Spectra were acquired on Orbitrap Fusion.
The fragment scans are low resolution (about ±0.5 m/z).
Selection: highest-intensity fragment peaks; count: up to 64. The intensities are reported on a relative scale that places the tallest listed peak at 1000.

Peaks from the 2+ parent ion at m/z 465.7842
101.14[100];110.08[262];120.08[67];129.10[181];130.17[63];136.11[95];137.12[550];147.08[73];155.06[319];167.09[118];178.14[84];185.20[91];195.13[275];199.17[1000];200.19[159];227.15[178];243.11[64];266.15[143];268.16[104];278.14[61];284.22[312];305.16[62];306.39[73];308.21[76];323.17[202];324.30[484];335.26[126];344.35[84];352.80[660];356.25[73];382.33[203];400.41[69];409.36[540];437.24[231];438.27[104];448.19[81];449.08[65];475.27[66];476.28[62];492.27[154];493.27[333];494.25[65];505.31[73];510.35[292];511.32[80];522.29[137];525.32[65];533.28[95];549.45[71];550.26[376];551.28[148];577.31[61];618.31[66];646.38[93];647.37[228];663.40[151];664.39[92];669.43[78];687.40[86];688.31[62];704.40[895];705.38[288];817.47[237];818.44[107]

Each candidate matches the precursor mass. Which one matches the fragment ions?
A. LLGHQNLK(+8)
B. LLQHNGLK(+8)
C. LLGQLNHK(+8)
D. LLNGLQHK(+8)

A, LLGHQNLK(+8). Ion matches (b and y): 14 for A, 9 for B, 10 for C and 8 for D.

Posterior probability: 0.99
Peaks accounted for:
| m/z | ion |
|---|---|
| 155.06 | y1 |
| 268.16 | y2 |
| 382.33 | y3 |
| 510.35 | y4 |
| 647.37 | y5 |
| 324.30 | y5^2 |
| 704.40 | y6 |
| 352.80 | y6^2 |
| 817.47 | y7 |
| 409.36 | y7^2 |
| 227.15 | b2 |
| 284.22 | b3 |
| 549.45 | b5 |
| 663.40 | b6 |
| 137.12 | y1-H2O |
| 493.27 | y4-NH3 |
| 687.40 | y6-NH3 |
| 266.15 | b3-H2O |
| 646.38 | b6-NH3 |
| 199.17 | a2 |
| 110.08 | imm(H) |
| 494.25 | y4-NH3 M+1 |
| 511.32 | y4 M+1 |
| 705.38 | y6 M+1 |
| 818.44 | y7 M+1 |